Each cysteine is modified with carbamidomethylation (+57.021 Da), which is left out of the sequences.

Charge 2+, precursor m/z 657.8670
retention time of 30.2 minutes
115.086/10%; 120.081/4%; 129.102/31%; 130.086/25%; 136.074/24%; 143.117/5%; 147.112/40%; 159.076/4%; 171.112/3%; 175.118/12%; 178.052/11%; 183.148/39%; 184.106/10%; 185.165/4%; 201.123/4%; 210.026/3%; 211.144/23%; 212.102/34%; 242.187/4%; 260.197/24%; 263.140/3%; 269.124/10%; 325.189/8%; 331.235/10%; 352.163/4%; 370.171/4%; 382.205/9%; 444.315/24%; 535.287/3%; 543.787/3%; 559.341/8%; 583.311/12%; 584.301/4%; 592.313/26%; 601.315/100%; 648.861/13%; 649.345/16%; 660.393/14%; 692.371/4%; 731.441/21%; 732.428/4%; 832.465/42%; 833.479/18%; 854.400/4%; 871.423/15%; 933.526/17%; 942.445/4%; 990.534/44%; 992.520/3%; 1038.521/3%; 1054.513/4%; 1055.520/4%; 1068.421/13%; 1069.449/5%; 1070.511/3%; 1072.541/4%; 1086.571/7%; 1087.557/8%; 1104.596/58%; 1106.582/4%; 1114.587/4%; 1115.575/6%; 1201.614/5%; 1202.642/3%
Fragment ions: {"y1": 147.112, "y2": 260.197, "y3": 331.235, "y4": 444.315, "y5": 559.341, "y6": 660.393, "y7": 731.441, "y8": 832.465, "y9": 933.526, "y10": 990.534, "y11": 1104.596, "y12²⁺": 601.315, "b2": 211.144, "b3": 325.189, "b4": 382.205, "b6": 584.301, "b9": 871.423, "b11": 1055.520, "y1-H2O": 129.102, "y1-NH3": 130.086, "y2-H2O": 242.187, "y11-H2O": 1086.571, "y11-NH3": 1087.557, "y11-H2O²⁺": 543.787, "y12-H2O²⁺": 592.313, "b9-NH3": 854.400, "b11-NH3": 1038.521, "a2": 183.148, "prec-H2O²⁺": 648.861, "prec-NH3²⁺": 649.345, "internal-GT": 159.076, "internal-PN-CO": 184.106, "internal-PN": 212.102, "internal-PNG": 269.124, "internal-PNGT": 370.171}
Peptide: LPNGTTATDLALK, probability 99%
Modifications: none
Error: +0.3 ppm
Intensity explained: 79%
Cleavages seen: 12 of 12
Order not fixed by the main ion series: none

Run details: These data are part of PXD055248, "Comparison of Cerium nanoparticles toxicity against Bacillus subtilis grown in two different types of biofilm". Source species: Bacillus subtilis. Experimental condition: strain: NCIB3610. For digestion, trypsin was used. The mass spectrometer used for acquisition was Q Exactive.